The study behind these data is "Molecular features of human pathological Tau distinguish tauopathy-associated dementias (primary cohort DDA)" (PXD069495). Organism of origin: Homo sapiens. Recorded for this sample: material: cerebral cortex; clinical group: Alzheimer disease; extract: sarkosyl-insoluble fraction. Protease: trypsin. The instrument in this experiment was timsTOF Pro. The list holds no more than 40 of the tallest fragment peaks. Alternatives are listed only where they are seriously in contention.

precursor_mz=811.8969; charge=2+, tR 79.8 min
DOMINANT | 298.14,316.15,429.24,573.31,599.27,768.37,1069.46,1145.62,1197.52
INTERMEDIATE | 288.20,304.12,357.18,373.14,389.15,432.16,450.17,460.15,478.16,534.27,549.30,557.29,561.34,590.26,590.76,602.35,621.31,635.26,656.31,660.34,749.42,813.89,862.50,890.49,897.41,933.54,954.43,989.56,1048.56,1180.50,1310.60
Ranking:
1. TDSC[Propionamide]PDALFNELVK	very strong
Molecular formula: C70H111N17O25S | Monoisotopic mass: 1621.7658 Da | Bonds covered: 7 of 13 | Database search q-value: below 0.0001 | Taxon: Homo sapiens | Residues the ladder does not order: T1-S3, N10-K14
Ions assigned:
m/z 304.12: b3
m/z 450.17: a4
m/z 460.15: b4-H2O
m/z 478.16: b4
m/z 573.31: y10^2
m/z 602.35: y5
m/z 660.34: y11^2
m/z 749.42: y6
m/z 862.50: y7
m/z 933.54: y8
m/z 1048.56: y9
m/z 1145.62: y10